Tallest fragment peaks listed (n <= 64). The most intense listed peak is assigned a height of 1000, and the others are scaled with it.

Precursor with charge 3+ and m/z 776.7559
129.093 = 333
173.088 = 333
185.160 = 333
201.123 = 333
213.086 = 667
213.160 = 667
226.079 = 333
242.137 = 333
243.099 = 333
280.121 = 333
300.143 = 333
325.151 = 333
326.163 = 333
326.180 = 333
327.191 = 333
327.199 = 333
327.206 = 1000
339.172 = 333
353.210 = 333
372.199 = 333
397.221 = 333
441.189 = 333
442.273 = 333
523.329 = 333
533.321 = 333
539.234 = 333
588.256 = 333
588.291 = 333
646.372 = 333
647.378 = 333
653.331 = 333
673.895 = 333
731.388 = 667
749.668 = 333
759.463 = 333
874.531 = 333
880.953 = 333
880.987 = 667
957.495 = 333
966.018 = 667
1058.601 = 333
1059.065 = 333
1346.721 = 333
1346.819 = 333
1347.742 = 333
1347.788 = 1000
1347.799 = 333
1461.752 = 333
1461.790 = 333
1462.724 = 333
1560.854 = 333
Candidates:
1. VLNAGLAEVDPDLFDIIEKEK	0.90
Modifications: none
Elemental formula: C105H170N24O35
Calculated mass: 2327.2260 Da
Error: +8.5 ppm
Intensity explained: 25%
Bonds covered: 8 of 20
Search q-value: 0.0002
Observed mass: 2327.246 Da
Annotation: 646.37 = y5; 759.46 = y6; 1346.72 = y11; 1461.75 = y12; 731.39 = y12^2; 880.95 = y15^2; 966.02 = y17^2; 213.16 = b2; 327.21 = b3; 957.50 = y17-NH3^2

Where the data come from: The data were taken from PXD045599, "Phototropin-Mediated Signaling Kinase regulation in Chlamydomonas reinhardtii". Source organism: Chlamydomonas reinhardtii. Protease for the digest: trypsin. The mass spectrometer was TripleTOF 5600.